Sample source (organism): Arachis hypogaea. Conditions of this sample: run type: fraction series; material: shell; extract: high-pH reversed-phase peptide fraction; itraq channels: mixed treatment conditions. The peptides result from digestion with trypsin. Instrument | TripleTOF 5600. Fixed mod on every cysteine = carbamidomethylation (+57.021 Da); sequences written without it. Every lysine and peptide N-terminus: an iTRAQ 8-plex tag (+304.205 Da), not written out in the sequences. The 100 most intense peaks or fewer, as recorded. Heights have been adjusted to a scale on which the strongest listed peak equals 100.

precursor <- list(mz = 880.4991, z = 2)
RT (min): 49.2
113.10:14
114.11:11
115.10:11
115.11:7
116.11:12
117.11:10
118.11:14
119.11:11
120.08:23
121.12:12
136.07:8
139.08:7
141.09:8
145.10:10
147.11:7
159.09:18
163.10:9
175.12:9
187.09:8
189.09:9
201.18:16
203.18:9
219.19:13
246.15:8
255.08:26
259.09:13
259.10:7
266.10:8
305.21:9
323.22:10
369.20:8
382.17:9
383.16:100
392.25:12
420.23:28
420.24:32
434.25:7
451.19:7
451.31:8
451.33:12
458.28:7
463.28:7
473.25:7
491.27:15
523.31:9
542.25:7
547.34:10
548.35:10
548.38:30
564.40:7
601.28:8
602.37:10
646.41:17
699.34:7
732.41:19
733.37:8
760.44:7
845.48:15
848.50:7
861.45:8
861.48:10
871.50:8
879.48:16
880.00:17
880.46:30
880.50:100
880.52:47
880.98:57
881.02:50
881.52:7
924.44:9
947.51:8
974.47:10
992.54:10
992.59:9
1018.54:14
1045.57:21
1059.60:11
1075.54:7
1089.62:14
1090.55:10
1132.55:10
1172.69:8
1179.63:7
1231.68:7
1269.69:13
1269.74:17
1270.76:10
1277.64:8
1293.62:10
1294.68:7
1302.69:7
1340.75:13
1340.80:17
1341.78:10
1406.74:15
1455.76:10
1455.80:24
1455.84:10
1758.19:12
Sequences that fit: {"DAPLMEEVLLVAR": "90%"}
Modifications: only the fixed ones
Formula: C71[13C]7H134N19[15N]O23S
Calculated monoisotopic mass: 1758.9857 Da
Bonds covered: 7 of 12
Observed mass: 1758.984 Da
Order not fixed by the main ion series: P3-L4, M5-E7, V8-L9, L10-V11
Annotation: 175.12 is y(1); 246.15 is y(2); 1059.60 is y(9); 1269.74 is y(11); 1340.75 is y(12); 420.24 is b(1); 491.27 is b(2); 1090.55 is b(7); 1302.69 is b(9); 392.25 is a(1); 463.28 is a(2); 871.50 is p-H2O++; 880.50 is p++; 113.10 is tag reporter; 114.11 is tag reporter; 115.10 is tag reporter; 115.11 is tag reporter; 116.11 is tag reporter; 117.11 is tag reporter; 118.11 is tag reporter; 119.11 is tag reporter; 121.12 is tag reporter